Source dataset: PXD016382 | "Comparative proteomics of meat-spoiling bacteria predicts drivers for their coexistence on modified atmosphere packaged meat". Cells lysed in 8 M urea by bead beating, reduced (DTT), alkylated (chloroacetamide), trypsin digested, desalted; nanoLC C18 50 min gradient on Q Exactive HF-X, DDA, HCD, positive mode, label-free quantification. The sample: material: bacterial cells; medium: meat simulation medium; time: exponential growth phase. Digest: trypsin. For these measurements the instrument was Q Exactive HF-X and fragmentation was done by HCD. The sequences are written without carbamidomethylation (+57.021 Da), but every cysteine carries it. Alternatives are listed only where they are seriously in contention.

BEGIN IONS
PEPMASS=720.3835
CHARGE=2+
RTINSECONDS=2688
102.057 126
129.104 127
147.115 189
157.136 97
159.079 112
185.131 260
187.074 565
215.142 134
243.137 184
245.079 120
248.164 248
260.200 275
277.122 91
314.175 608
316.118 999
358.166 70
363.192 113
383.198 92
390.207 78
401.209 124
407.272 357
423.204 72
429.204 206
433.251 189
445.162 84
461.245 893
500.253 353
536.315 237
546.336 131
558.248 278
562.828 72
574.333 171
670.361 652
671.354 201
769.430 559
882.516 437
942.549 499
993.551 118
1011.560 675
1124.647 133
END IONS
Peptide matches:
- ADEIEIVGIHDTK (prob. 0.99)
PTMs: none; Formula: C62H102N16O23; Theoretical neutral mass: 1438.7304 Da; Precursor error: +15.3 ppm; Intensity explained: 63%; Backbone bonds with an ion: 10 of 12; Protein: Elongation factor Tu (tuf, A0A1D2KGU1); Residues: 240-252; Organism: Brochothrix thermosphacta; Observed mass: 1438.752 Da; Peptide ends: one end was not made by the enzyme
Assignments: 102.057 = imm. E; 129.104 = y1-18; 147.115 = y1; 159.079 = a2; 187.074 = b2; 215.142 = int EI-28; 243.137 = int EI; 245.079 = int DE; 248.164 = y2; 316.118 = b3; 358.166 = int DEI; 363.192 = y3; 401.209 = a4; 423.204 = int GIHD; 429.204 = b4; 433.251 = y8-17^2; 500.253 = y4; 558.248 = b5; 562.828 = y10^2; 670.361 = y6; 769.430 = y7; 882.516 = y8; 993.551 = y9-18; 1011.560 = y9; 1124.647 = y10